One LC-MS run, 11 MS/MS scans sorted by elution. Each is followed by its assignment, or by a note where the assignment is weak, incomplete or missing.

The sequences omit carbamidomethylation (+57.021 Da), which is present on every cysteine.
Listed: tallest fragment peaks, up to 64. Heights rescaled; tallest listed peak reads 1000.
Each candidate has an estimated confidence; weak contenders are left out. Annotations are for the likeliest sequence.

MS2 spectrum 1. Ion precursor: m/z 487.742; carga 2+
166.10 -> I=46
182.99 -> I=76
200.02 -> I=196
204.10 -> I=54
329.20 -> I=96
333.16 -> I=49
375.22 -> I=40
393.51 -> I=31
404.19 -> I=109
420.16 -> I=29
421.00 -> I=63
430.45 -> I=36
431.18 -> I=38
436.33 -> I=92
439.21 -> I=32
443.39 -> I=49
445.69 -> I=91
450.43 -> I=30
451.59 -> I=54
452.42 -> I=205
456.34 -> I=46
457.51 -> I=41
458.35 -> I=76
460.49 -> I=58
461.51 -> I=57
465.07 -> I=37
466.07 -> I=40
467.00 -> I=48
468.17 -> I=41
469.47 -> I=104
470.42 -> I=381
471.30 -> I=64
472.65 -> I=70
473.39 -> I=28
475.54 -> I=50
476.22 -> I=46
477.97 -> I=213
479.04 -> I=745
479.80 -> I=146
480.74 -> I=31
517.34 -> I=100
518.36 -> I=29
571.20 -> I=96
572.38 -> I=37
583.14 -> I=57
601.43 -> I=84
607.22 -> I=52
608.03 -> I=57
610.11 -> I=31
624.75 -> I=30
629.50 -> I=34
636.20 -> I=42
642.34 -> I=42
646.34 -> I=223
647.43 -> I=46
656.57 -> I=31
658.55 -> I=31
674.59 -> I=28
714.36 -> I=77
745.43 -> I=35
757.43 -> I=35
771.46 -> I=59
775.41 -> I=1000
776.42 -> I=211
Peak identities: -
Putative IDs: unidentified

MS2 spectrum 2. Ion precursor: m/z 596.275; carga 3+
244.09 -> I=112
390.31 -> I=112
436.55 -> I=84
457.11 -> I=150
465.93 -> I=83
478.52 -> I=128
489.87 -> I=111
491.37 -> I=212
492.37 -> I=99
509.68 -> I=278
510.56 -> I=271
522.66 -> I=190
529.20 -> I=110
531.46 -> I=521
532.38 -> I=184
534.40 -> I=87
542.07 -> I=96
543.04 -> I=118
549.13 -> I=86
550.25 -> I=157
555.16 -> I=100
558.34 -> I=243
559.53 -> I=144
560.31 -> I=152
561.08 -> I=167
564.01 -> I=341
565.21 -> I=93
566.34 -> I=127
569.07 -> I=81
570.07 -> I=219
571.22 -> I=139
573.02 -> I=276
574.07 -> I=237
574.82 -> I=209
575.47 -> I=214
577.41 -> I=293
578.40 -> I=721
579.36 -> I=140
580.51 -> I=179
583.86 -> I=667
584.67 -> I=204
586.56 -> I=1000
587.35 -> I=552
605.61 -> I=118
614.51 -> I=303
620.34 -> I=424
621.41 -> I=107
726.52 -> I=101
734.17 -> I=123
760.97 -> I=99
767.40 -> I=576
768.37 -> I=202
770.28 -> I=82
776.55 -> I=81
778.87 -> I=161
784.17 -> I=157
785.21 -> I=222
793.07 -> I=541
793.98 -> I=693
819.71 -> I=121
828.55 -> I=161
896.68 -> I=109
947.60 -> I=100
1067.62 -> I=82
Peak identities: {"y_4": 390.31, "y_5 +T": 491.37, "y_6 +E": 620.34, "y_7 +F": 767.40, "y_10 +GNE": 1067.62, "y_10 2+": 534.40, "y_11 2+ +C": 614.51, "y_14 2+ +KCA": 793.98, "b_5": 560.31, "y_6 M+1": 621.41, "y_7 M+1": 768.37}
Putative IDs:
1) TVKCACGNEFETGSVK: firm, 99%

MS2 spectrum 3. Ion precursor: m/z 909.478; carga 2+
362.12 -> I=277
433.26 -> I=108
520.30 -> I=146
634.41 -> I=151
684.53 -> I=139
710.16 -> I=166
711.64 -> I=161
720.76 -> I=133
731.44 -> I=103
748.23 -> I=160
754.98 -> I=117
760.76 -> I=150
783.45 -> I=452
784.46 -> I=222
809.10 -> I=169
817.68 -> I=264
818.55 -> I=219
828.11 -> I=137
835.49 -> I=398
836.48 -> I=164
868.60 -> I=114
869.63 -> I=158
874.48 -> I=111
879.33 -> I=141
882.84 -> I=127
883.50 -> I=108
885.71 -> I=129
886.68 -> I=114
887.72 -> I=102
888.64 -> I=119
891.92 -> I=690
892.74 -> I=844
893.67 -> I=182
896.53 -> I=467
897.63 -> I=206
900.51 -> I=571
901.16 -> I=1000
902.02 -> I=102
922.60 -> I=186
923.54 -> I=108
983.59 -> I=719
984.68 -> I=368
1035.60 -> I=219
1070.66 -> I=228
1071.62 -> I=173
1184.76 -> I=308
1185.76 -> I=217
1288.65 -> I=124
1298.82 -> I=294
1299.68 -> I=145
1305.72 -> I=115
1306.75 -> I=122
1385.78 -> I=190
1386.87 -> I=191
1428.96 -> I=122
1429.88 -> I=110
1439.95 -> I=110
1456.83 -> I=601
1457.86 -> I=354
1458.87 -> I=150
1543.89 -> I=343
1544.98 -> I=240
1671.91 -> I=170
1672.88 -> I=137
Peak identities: {"y_3 +SQK": 362.12, "y_4 +A": 433.26, "y_5 +S": 520.30, "y_6 +N": 634.41, "y_8 +SN": 835.49, "y_9 +S": 922.60, "y_10 +L": 1035.60, "y_12 +NR": 1305.72, "y_13 2+ +L": 710.16, "y_14 2+ +T": 760.76, "y_15 2+ +N": 817.68, "b_7": 783.45, "b_8 +L": 896.53, "b_9 +S": 983.59, "b_10 +S": 1070.66, "b_11 +N": 1184.76, "b_12 +N": 1298.82, "b_13 +S": 1385.78, "b_14 +A": 1456.83, "b_15 +S": 1543.89, "b_16 +Q": 1671.91, "y_7-NH3": 731.44, "y_12-NH3": 1288.65, "a_8": 868.60, "precursor-H2O 2+": 900.51, "b_7 M+1": 784.46, "y_8 M+1": 836.48, "b_8 M+1": 897.63, "y_9 M+1": 923.54, "b_9 M+1": 984.68, "b_10 M+1": 1071.62, "b_11 M+1": 1185.76, "b_12 M+1": 1299.68, "b_13 M+1": 1386.87, "b_14 M+1": 1457.86, "b_15 M+1": 1544.98, "b_16 M+1": 1672.88}
Putative IDs:
1) ALNTLNRLSSNNSASQK: firm, 99%

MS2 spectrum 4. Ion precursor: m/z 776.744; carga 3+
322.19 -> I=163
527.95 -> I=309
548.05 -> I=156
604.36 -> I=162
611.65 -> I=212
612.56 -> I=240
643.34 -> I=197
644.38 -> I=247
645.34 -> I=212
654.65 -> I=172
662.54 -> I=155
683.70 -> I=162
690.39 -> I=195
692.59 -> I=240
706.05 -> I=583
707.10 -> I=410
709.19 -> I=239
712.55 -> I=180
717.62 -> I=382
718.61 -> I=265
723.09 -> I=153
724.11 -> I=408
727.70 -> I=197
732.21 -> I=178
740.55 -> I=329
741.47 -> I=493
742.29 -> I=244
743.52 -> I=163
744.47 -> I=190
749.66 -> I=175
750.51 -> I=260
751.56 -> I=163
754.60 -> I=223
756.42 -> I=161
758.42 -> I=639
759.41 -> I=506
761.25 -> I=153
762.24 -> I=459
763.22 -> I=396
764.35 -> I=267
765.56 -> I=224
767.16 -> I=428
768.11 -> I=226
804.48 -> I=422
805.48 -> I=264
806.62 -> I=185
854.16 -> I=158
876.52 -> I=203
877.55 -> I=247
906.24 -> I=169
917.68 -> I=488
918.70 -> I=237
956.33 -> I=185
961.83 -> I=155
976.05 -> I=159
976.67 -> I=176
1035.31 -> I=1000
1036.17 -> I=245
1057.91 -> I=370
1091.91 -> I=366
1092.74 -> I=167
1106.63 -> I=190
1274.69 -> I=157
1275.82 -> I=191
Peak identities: {"y_5": 604.36, "y_6 +L": 717.62, "y_7 +S": 804.48, "y_8 +L": 917.68, "y_9 2+ +H": 527.95, "y_12 2+ +TPA": 662.54, "y_17 2+": 976.05, "y_18 2+ +Y": 1057.91, "b_7": 876.52, "b_9 +Q[+0.9840]T": 1106.63, "b_11 +PA": 1274.69, "b_18 2+": 1035.31, "b_19 2+ +L": 1091.91, "b_6-NH3": 744.47, "b_17-H2O 2+": 961.83, "y_7 M+1": 805.48, "y_8 M+1": 918.70}
Putative IDs:
1) TLYVQRDQ[+0.9840]TPAHLSLSQELK: tentative, 60%
2) TLYVQ[+0.9840]RDQTPAHLSLSQELK: speculative, 35%
Same sequence; the site is what is uncertain.

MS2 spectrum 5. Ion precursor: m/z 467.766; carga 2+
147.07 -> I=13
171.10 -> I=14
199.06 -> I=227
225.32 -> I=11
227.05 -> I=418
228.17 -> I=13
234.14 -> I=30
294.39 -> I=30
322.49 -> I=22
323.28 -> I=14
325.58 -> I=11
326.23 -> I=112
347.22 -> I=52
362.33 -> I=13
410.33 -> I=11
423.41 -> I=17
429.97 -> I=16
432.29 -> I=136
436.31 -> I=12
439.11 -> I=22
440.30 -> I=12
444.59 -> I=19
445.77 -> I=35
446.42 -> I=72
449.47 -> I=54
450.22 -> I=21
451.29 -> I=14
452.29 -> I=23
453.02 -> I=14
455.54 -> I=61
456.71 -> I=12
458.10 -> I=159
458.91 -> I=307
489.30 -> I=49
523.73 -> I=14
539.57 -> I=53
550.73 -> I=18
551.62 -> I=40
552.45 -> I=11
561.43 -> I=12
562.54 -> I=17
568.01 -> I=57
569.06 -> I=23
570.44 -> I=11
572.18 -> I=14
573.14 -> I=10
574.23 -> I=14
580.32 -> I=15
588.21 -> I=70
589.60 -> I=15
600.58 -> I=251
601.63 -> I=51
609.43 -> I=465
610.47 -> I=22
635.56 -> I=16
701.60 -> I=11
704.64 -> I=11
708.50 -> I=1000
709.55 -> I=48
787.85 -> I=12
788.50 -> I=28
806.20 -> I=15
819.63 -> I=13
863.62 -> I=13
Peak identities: -
Putative IDs: no reliable match

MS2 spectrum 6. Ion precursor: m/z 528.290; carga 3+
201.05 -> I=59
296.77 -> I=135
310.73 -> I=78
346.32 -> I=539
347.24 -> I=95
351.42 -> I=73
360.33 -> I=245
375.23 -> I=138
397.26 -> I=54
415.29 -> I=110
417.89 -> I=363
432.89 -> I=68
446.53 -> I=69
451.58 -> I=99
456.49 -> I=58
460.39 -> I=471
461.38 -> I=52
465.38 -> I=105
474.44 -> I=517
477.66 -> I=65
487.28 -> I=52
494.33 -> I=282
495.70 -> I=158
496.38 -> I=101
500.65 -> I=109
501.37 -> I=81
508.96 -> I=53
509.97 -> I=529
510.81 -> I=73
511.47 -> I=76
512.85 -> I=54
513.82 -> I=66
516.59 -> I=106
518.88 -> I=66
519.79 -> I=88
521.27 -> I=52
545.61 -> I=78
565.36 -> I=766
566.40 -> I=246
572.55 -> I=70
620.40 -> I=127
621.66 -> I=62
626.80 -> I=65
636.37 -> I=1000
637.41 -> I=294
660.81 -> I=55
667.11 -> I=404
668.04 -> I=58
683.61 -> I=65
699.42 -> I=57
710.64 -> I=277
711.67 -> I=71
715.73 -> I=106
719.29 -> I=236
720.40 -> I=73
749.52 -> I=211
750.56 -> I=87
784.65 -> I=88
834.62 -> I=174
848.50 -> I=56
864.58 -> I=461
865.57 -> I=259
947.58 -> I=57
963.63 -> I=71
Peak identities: {"y_4": 494.33, "y_5 +A": 565.36, "y_6 +A": 636.37, "y_7 +L": 749.52, "y_7 2+": 375.23, "y_8 +D": 864.58, "y_8 2+": 432.89, "y_9 +V": 963.63, "y_12 2+ +NRV": 667.11, "y_13 2+ +S": 710.64, "b_4": 521.27, "b_5 +V": 620.40, "b_5 2+": 310.73, "b_6 2+ +V": 360.33, "b_7 2+ +D": 417.89, "b_8 +L": 947.58, "b_8 2+": 474.44, "b_9 2+ +A": 509.97, "b_11 2+ +AY": 626.80, "b_12 2+ +I": 683.61, "b_8-H2O 2+": 465.38, "b_6 or b_13 2+": 719.29, "y_5 M+1": 566.40, "y_6 M+1": 637.41, "y_7 M+1": 750.56, "y_8 M+1": 865.57}
Putative IDs:
1) YSNRVVDLAAYIAK: firm, 99%

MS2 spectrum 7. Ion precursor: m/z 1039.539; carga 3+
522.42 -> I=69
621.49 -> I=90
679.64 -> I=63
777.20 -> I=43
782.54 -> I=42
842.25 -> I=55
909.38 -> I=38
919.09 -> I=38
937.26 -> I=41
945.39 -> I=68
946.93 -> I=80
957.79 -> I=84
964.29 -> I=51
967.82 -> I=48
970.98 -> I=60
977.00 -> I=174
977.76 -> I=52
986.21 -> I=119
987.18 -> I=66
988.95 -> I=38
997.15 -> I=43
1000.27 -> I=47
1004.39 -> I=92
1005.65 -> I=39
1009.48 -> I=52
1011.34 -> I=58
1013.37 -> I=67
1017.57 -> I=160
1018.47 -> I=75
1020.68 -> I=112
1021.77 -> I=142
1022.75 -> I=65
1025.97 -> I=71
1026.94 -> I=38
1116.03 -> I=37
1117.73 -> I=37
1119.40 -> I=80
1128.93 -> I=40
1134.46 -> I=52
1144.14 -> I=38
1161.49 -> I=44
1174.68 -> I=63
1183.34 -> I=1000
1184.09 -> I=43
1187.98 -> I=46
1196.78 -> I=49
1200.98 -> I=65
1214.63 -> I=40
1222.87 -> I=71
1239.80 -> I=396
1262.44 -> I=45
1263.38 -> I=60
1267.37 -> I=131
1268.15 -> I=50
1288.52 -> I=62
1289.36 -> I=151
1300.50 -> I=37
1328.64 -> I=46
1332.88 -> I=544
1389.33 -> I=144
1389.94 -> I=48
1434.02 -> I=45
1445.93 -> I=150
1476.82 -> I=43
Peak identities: {"y_17 2+": 977.00, "y_21 2+": 1183.34, "y_22 2+ +I": 1239.80, "y_23 2+ +V": 1289.36, "y_24 2+ +S": 1332.88, "y_25 2+ +I": 1389.33, "y_26 2+ +I": 1445.93, "b_5-H2O": 522.42, "b_6-H2O": 621.49, "a_10": 1021.77}
Putative IDs:
1) [+26.0157]-VTIISVIPSIDTGVCDAQTRRFNEEAAK: speculative, 35%

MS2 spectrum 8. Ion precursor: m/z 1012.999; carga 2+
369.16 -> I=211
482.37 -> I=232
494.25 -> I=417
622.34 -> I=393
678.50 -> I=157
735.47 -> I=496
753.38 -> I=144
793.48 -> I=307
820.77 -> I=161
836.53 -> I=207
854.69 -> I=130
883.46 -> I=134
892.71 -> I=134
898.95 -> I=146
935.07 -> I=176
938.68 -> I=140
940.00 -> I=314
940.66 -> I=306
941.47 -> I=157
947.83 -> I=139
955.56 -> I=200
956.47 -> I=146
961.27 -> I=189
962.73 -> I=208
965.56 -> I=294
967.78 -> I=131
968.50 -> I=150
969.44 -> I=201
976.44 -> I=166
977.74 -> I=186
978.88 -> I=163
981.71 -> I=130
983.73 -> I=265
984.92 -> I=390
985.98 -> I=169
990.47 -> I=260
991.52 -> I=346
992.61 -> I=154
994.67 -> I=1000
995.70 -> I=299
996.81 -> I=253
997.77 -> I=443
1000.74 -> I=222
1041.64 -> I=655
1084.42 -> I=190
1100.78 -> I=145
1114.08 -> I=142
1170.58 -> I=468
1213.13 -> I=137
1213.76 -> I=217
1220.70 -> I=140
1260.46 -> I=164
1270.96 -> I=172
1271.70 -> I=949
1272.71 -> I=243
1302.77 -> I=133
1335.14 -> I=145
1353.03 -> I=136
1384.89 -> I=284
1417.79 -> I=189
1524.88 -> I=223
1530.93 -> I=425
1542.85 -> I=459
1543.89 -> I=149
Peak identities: {"y_4": 494.25, "y_6 +AI": 678.50, "y_7 +D": 793.48, "y_8 +F": 940.66, "y_9 +T": 1041.64, "y_10 +E": 1170.58, "y_11 +T": 1271.70, "y_12 +L": 1384.89, "y_14 +GT": 1542.85, "y_16 2+ +QI": 892.71, "y_14-H2O": 1524.88, "y_8 M+1": 941.47, "y_11 M+1": 1272.71, "y_14 M+1": 1543.89}
Putative IDs:
1) [+27.9949]-VNQIGTLTETFDAIEM[+15.9949]AK: tentative, 55%

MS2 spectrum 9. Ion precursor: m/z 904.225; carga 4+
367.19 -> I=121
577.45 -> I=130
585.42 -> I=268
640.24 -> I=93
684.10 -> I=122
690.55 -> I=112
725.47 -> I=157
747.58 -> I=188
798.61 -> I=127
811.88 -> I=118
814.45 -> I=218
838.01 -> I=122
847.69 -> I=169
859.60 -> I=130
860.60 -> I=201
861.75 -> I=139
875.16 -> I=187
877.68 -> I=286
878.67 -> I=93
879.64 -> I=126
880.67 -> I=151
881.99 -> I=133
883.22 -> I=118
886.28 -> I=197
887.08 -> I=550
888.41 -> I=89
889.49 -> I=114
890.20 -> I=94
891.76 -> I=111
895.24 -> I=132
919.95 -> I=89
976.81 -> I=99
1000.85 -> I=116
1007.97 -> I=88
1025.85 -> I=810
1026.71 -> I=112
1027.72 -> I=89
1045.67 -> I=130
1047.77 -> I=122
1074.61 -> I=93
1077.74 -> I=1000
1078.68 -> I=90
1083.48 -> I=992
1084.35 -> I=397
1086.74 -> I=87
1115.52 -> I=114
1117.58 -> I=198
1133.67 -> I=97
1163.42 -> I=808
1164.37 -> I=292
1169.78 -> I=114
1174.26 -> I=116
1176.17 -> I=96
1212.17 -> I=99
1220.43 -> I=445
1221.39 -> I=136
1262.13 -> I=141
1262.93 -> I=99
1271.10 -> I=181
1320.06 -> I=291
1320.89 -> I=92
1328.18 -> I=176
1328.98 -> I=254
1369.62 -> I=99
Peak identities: {"y_11": 1169.78, "y_11 2+": 585.42, "y_15 2+": 798.61, "y_17 2+ +EI": 919.95, "y_19 2+ +PD": 1025.85, "y_21 2+ +CD": 1163.42, "y_22 2+ +N": 1220.43, "y_23 3+ +T": 847.69, "y_24 2+ +D": 1328.18, "b_3 +[+26.0157]-LNI": 367.19, "b_5 +PI": 577.45, "b_6 +I": 690.55, "b_7 +G": 747.58, "b_8 +I": 860.60, "b_10 +VD": 1074.61, "y_20 2+ or y_30 3+": 1083.48, "b_8 M+1": 861.75}
Putative IDs:
1) [+26.0157]-LNIPIIGIVDTNCDPDEIDVVIPANDDAIRAVK: good, 85%

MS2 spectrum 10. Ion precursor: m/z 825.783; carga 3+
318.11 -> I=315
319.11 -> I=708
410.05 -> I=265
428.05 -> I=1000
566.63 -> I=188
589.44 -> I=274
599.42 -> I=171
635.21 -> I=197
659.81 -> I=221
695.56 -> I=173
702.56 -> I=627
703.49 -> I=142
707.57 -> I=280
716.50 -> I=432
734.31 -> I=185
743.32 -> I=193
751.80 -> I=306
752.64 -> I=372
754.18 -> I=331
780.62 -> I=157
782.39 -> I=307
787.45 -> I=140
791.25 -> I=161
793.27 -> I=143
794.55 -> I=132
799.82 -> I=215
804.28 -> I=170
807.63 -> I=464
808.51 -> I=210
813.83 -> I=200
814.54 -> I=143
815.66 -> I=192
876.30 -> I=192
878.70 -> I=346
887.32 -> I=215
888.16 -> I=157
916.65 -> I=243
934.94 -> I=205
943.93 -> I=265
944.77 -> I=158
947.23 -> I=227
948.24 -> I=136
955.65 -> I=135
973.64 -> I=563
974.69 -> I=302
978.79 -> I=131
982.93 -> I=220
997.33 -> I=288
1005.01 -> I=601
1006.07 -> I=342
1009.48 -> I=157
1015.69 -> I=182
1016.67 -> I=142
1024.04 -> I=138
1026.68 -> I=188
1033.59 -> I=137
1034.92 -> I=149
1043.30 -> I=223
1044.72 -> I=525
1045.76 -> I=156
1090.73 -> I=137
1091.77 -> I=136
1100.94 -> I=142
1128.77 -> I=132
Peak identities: {"y_5": 589.44, "y_6 +L": 702.56, "y_7 +L": 815.66, "y_8 +T": 916.65, "y_9 +G": 973.64, "y_10 +A": 1044.72, "y_19 2+": 1009.48, "b_12 2+": 659.81, "b_14 2+ +IA": 751.80, "b_15 2+ +G": 780.62, "b_21 2+": 1100.94, "y_9-H2O": 955.65, "y_10-H2O": 1026.68, "b_13-H2O 2+": 707.57, "b_17-H2O 2+": 878.70, "b_13 2+ or b_7": 716.50, "y_6 M+1": 703.49, "y_9 M+1": 974.69, "y_10 M+1": 1045.76}
Putative IDs:
1) LN[+0.9840]ETGSLRSPDFIAGTLLSLLEK: speculative, 30%
2) LNETGSLR[+0.9840]SPDFIAGTLLSLLEK: speculative, 30%
Same sequence; the site is what is uncertain.

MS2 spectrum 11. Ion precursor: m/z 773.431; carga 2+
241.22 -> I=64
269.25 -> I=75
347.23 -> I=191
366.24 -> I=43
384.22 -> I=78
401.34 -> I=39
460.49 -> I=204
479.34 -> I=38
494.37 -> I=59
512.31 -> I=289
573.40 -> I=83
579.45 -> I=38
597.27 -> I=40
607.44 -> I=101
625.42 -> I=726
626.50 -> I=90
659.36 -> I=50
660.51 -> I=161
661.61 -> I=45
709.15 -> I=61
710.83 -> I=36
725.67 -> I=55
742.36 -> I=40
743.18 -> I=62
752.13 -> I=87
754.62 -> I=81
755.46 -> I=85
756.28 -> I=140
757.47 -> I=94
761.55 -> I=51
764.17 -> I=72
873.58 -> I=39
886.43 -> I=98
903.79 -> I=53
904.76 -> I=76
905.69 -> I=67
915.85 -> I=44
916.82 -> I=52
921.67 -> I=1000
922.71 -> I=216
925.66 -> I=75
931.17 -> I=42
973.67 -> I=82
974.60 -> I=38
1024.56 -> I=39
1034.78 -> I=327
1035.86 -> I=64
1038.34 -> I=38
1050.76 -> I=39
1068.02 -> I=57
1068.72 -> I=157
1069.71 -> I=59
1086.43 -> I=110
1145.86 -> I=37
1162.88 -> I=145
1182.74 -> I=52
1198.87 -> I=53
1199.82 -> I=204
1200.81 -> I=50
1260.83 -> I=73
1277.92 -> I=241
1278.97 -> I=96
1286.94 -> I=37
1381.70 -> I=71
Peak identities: {"y_3 +SLK": 347.23, "y_4 +L": 460.49, "y_5 +I": 573.40, "y_6 +S": 660.51, "y_8 +FN": 921.67, "y_9 +L": 1034.78, "y_10 +Q": 1162.88, "y_11 +D": 1277.92, "b_2 +[+26.0157]-EL": 269.25, "b_3 +D": 384.22, "b_4 +Q": 512.31, "b_5 +L": 625.42, "b_7 +FN": 886.43, "b_8 +S": 973.67, "b_9 +I": 1086.43, "b_10 +L": 1199.82, "b_11 +S": 1286.94, "y_8-NH3": 904.76, "y_10-NH3": 1145.86, "y_11-NH3": 1260.83, "b_3-H2O": 366.24, "b_4-H2O": 494.37, "b_5-H2O": 607.44, "b_6-H2O": 754.62, "b_6-NH3": 755.46, "b_9-H2O": 1068.72, "b_10-NH3": 1182.74, "b_12-H2O": 1381.70, "a_2": 241.22, "b_5 M+1": 626.50, "y_6 M+1": 661.61, "y_8 M+1": 922.71, "b_8 M+1": 974.60, "y_9 M+1": 1035.86, "b_10 M+1": 1200.81, "y_11 M+1": 1278.97}
Putative IDs:
1) [+26.0157]-ELDQLFNSILSLK: good, 85%

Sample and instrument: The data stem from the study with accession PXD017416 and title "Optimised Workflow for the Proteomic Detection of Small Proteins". In terms of species, the sample is from Bacillus subtilis subsp. subtilis str. 168. The sample: strain: 168 trp+; material: cells (intracellular proteins); extract: Lys-C digest; method: LTQ Orbitrap Elite, CID. The fragmentation method was CID. Low-resolution MS/MS; allow 0.5 m/z on fragment masses.